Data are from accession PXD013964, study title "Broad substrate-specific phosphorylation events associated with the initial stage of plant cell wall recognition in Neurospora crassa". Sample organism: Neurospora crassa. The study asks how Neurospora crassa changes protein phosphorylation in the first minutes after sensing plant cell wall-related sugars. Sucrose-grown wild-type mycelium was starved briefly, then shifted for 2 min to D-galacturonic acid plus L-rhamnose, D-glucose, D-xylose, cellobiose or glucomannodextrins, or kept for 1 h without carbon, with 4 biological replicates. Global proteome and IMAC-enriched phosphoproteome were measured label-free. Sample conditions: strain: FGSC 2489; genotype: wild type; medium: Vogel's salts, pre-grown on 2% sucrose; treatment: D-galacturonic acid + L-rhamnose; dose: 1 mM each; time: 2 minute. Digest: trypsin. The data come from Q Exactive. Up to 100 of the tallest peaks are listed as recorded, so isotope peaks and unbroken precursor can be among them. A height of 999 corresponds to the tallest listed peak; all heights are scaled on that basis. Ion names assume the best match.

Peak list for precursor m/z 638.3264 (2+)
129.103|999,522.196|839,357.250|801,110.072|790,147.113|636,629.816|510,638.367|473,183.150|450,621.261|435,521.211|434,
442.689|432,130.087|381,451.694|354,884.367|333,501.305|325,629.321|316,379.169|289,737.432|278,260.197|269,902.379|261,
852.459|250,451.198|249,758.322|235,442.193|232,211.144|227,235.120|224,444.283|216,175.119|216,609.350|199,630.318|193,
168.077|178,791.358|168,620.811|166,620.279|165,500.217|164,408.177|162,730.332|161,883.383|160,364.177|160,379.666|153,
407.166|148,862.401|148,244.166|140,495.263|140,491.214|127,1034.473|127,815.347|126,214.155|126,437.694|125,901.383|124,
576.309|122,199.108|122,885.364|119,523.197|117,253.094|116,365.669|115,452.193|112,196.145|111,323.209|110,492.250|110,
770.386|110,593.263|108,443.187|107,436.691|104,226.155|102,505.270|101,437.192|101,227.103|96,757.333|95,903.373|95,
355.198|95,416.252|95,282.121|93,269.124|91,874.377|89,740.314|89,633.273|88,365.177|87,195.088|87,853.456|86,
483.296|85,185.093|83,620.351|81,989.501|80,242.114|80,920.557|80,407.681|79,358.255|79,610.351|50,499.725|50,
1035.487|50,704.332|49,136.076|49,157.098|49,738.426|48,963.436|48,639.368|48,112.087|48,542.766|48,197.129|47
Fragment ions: 147.113: y1 +K | 260.197: y2 +L | 357.250: y3 +P | 444.283: y4 +S | 501.305: y5 +G | 737.432: y7 +VH | 852.459: y8 +D | 495.263: y9^2+ +H | 129.103: y1-H2O | 130.087: y1-NH3 | 483.296: y5-H2O | 620.351: y6-H2O | 168.077: b2-H2O | 269.124: b3-H2O | 407.166: b4-NH3 | 521.211: b5-H2O | 522.196: b5-NH3 | 620.279: b6-H2O | 621.261: b6-NH3 | 757.333: b7-H2O | 758.322: b7-NH3 | 379.169: b7-H2O^2+ | 379.666: b7-NH3^2+ | 815.347: b8-NH3 | 407.681: b8-H2O^2+ | 408.177: b8-NH3^2+ | 902.379: b9-NH3 | 451.198: b9-H2O^2+ | 451.694: b9-NH3^2+ | 499.725: b10-H2O^2+ | 500.217: b10-NH3^2+ | 629.321: precursor-H2O^2+ | 629.816: precursor-NH3^2+ | 157.098: internal SP-CO | 183.150: internal PL-CO | 185.093: internal SP | 195.088: internal HG | 211.144: internal PL | 242.114: internal GSP | 253.094: internal HD | 282.121: internal HGS | 355.198: internal GSPL | 110.072: Imm-H | 358.255: y3 isotope | 452.193: b9-NH3^2+ isotope | 523.197: b5-NH3 isotope | 630.318: precursor-NH3^2+ isotope | 853.456: y8 isotope
Interpretation: QGTHDVHGSPLK [99%]
Modified residues: none
Formula: C54H86N18O18
Mass error: +1.2 ppm
Bond coverage: 8 of 11
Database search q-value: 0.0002
Protein match: Transketolase (NCU01328, F5HDV2)
Measured neutral mass: 1274.638 Da
Order not fixed by the main ion series: Q1-T3, V6-H7